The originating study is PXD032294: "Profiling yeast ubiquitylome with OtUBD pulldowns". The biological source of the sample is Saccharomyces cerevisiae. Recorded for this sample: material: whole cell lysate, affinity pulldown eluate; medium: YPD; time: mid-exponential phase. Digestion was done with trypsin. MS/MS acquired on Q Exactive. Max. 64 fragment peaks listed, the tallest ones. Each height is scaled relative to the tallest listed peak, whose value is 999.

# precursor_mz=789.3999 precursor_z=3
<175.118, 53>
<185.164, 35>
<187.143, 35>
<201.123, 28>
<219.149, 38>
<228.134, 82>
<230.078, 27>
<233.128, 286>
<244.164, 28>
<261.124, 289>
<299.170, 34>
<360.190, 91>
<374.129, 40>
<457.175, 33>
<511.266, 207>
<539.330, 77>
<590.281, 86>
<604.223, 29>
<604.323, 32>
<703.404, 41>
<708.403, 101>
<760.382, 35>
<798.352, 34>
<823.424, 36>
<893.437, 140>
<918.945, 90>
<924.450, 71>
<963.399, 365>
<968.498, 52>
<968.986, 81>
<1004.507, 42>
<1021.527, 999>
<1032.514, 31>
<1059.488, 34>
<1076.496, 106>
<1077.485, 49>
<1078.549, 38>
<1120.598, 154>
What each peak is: 708.403 = y5, 823.424 = y6 +D, 1021.527 = y8 +PT, 511.266 = y8++, 1120.598 = y9 +V, 918.945 = y16++, 760.382 = b7, 1004.507 = y8-NH3, 201.123 = int VT, 230.078 = int ND, 233.128 = int PY-CO, 261.124 = int PY, 360.190 = int PYV, 374.129 = int SGND, 590.281 = int PYVTE
Candidates:
1) GIPYVTESGNDIVPTDELYRK - 0.90
Modifications: none
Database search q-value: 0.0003
Source protein: U1 SNP1-associating protein 1 (USA1, Q03714)
Residues: 397-417
Species: Saccharomyces cerevisiae